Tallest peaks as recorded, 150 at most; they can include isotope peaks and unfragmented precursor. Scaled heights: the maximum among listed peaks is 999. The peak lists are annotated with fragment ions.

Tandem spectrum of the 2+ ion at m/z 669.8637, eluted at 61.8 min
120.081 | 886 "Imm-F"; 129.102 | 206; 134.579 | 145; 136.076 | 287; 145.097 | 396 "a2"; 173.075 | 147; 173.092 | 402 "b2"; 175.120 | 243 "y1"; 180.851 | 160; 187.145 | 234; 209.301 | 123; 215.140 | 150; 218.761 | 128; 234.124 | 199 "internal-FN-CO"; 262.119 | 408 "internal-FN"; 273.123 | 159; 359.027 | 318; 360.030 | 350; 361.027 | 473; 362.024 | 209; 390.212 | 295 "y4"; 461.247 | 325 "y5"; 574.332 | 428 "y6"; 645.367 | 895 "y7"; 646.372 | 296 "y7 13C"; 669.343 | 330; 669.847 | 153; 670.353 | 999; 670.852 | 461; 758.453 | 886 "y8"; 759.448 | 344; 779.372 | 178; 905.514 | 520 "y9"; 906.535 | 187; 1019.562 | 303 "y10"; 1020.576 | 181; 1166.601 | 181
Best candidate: TAFNFLALAASGR, probability 99%
Matched intensity: 51%
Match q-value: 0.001
Source protein: Peptidyl-prolyl cis-trans isomerase (CAUS1442_LOCUS6920, A0A7R9WTF5)
Residues: 24-36
Species: Craspedostauros australis
Residues the ladder does not order: T1-A2, A10-G12

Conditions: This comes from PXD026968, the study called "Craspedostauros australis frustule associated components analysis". Sampled organism(s): Craspedostauros australis. The sample: material: frustule (cell wall) extract. For digestion, trypsin was used. The spectra were recorded on Q Exactive HF.